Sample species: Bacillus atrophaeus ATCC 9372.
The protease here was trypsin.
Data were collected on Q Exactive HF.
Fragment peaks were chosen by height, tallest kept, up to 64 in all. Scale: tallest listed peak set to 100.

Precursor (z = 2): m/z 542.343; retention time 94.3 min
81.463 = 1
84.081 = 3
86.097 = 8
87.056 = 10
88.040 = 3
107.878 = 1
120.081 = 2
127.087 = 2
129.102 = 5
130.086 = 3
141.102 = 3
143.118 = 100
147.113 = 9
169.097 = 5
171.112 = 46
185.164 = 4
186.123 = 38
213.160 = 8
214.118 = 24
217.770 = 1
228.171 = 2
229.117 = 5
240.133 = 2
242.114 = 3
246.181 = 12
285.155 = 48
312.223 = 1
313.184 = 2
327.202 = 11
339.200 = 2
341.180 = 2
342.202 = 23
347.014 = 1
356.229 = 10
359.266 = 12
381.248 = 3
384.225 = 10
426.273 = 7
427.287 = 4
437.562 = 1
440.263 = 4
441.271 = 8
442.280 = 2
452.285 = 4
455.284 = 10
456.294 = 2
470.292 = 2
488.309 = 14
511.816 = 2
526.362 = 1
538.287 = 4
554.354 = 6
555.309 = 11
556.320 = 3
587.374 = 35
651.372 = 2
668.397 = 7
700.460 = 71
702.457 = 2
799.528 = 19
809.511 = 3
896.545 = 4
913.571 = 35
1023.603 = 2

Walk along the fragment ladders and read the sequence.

The 2+ precursor ion, m/z 542.343, has neutral mass 1082.671 Da.

y series from the C-terminal end, starting value H2O + H+ (19.018):
y1 147.113: +128.095 = K
y2 246.181: +99.068 = V
y3 359.266: +113.085 = L/I
y4 488.309: +129.043 = E
y5 587.374: +99.065 = V
y6 700.460: +113.086 = L/I
y7 799.528: +99.068 = V
y8 913.571: +114.043 = N
Subtracting the last y ion from MH+: 170.11 = possibly A + V, or G + L/I (order not shown)

b ions in order from the N-terminus, measured from a proton (1.007):
b2 171.112: +170.105 = possibly A + V, or G + L/I (order not shown)
b3 285.155: +114.043 = N
b4 384.225: +99.070 = V

From these steps alone: (170.105 Da)NVLVELVK. L stands for leucine or isoleucine, which have the same mass.

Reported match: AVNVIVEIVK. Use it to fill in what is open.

AV accounts for the 170.105 gap (calc. 170.106).
The whole peptide comes to 1082.670 Da, against 1082.671 measured.

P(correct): 0.99
Annotation:
147.113 → y1 +K
246.181 → y2 +V
359.266 → y3 +I
488.309 → y4 +E
587.374 → y5 +V
700.460 → y6 +I
799.528 → y7 +V
913.571 → y8 +N
171.112 → b2 +AV
285.155 → b3 +N
384.225 → b4 +V
129.102 → y1-H2O
130.086 → y1-NH3
228.171 → y2-H2O
470.292 → y4-H2O
896.545 → y8-NH3
143.118 → a2
356.229 → a4
185.164 → int VI-CO
186.123 → int VN-CO
213.160 → int VI
214.118 → int VN
229.117 → int VE
313.184 → int VNV
327.202 → int NVI
342.202 → int IVE
426.273 → int VNVI
441.271 → int VIVE
455.284 → int IVEI
84.081 → immonium K-NH3
86.097 → immonium L/I
87.056 → immonium N